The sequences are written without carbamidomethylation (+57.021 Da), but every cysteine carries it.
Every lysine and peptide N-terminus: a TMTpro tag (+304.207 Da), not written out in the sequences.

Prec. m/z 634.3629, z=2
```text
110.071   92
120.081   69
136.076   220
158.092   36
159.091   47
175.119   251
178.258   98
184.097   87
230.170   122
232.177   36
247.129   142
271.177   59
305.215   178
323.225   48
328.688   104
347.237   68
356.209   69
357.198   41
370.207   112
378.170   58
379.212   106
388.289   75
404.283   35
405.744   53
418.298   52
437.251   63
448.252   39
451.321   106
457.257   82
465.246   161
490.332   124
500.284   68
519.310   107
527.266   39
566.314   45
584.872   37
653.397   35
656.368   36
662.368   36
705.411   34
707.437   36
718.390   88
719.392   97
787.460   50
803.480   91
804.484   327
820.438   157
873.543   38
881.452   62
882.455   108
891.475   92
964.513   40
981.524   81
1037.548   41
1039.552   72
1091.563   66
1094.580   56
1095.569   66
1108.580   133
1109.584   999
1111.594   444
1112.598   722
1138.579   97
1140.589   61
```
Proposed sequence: CPVGYVLR
Est. probability: 90%
Modifications: only the fixed ones
Calculated mass: 1266.7079 Da
Mass error: +2.6 ppm
Bonds covered: 4 of 7
Protein: Fibrillin-1 (Fbn1, Q61554)
Species: Mus musculus
Measured neutral mass: 1266.711 Da
Stretches of unproven order: P2-G4, V6-L7
Peak annotations:
175.119  y1
803.480  y7
465.246  b1
718.390  b4
881.452  b5
158.092  y1-NH3
271.177  y2-NH3
437.251  a1
136.076  Imm-Y
305.215  whole tag

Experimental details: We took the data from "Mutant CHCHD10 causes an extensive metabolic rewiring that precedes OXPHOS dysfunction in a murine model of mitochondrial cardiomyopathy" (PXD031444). The sample is from Mus musculus. Digestion was done with trypsin. Instrument: Orbitrap Fusion Lumos (fragmentation by HCD).